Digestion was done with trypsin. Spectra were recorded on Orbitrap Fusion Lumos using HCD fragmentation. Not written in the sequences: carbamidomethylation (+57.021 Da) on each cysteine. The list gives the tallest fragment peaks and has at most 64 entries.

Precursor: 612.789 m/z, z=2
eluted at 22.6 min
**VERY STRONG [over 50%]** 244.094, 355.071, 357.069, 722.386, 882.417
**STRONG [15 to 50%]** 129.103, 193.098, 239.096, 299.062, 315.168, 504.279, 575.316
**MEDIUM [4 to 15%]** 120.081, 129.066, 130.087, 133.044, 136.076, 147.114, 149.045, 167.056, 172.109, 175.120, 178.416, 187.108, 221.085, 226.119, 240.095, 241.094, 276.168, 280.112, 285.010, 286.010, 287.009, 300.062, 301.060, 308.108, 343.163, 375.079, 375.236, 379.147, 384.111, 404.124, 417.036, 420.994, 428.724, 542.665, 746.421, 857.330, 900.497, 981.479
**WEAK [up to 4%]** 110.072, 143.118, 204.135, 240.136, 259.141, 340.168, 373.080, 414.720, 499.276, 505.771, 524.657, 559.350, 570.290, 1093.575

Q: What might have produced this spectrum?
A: AGDVCFAEVTR
Certainty: 0.99

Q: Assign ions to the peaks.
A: imm(F) at 120.081, b2 at 129.066, imm(C(cam)) at 133.044, y1 at 175.120, b3 at 244.094, y2-NH3 at 259.141, y2 at 276.168, int. CF-CO at 280.112, int. CF at 308.108, a4 at 315.168, b4 at 343.163, y3 at 375.236, int. CFA at 379.147, y4 at 504.279, y5 at 575.316, y6 at 722.386, y7 at 882.417, y8 at 981.479